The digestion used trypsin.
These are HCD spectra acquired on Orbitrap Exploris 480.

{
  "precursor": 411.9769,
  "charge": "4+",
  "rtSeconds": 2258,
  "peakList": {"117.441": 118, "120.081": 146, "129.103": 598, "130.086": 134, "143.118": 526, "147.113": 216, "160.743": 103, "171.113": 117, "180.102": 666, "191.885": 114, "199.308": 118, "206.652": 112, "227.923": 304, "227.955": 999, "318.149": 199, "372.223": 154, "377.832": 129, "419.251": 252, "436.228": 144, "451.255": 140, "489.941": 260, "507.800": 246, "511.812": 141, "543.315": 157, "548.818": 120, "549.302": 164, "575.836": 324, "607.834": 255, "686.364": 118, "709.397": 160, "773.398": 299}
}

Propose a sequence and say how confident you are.
1. LM[+15.9949]GLEALKSHIM[+15.9949]AAK - secure, 98%

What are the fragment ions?
147.11: y1; 436.23: y4; 549.30: y5; 686.36: y6; 773.40: y7; 451.26: y8 2+; 507.80: y9 2+; 543.32: y10 2+; 607.83: y11 2+; 318.15: b3; 129.10: y1-H2O; 130.09: y1-NH3; 372.22: y4-CH4SO; 709.40: y7-CH4SO; 419.25: y8-CH4SO 2+; 575.84: y11-CH4SO 2+

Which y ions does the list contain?
y1, y4, y5, y6, y7, y8, y9, y10 and y11.

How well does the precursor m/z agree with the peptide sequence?
The computed m/z is 411.9757; the error is therefore +2.8 ppm.